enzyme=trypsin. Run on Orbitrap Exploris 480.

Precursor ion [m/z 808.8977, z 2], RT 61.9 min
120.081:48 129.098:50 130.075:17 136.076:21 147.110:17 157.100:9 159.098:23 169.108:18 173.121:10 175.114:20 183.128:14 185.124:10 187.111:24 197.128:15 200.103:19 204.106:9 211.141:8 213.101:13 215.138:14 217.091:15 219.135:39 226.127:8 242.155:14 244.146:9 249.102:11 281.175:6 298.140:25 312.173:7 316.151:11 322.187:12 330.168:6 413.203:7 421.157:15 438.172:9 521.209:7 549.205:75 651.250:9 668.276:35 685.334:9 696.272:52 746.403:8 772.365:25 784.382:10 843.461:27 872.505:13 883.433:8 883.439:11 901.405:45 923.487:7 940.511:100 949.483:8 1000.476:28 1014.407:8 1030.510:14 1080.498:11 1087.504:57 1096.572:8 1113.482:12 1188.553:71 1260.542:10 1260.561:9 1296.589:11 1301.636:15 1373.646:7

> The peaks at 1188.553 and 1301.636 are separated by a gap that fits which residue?
Gap 113.083: leucine or isoleucine (L/I), residue mass 113.084.

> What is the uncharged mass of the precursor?
Applying (m/z − 1.00728) × 2 yields 1615.781 Da.

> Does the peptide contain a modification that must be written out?
None.

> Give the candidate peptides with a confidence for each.
* VSELTSVESSFEFR (almost certain, 99%)

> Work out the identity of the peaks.
1188.553	y10
1087.504	y9
120.081	imm. F
901.405	y7
1000.476	y8
298.140	b3-H2O
772.365	y6
187.111	b2
1301.636	y11
322.187	y2
316.151	b3
685.334	y5
330.168	int(SEL)